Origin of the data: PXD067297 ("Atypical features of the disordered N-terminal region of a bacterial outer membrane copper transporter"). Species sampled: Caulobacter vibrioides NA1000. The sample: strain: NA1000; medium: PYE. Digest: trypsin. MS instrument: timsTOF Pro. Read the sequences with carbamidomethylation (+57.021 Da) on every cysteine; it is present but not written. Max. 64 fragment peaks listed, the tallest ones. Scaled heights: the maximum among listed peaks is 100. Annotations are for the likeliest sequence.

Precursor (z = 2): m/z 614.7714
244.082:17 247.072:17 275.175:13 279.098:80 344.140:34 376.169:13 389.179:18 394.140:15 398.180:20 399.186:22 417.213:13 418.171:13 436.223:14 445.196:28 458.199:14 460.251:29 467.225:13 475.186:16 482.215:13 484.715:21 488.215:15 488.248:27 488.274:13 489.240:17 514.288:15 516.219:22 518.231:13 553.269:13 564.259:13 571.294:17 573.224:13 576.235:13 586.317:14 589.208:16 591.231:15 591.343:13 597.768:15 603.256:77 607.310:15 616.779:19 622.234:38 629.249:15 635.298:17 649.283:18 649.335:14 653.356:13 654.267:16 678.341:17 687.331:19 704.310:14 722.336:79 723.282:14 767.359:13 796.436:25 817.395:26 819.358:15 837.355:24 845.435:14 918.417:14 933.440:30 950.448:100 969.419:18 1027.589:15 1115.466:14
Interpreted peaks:
279.10: y2 +ME
622.23: y5 +DLD
723.28: y6 +T
1115.47: y10
607.31: b6
722.34: b7 +D
950.45: b9 +LD
417.21: b4-H2O
488.25: b5-H2O
817.40: b8-H2O
445.20: internal TDLD
475.19: internal DLDM
Call: LSFSATDLDME
Conf.: confident
Could also be: n/a
Mods: none
Elemental formula: C52H81N11O21S
Calculated mass: 1227.5329 Da
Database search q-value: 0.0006
Protein: Beta sliding clamp (dnaN, B8GXP6)
Organism: Caulobacter vibrioides
Precursor neutral mass: 1227.528 Da
Stretches of unproven order: S2-A5, L8-D9, M10-E11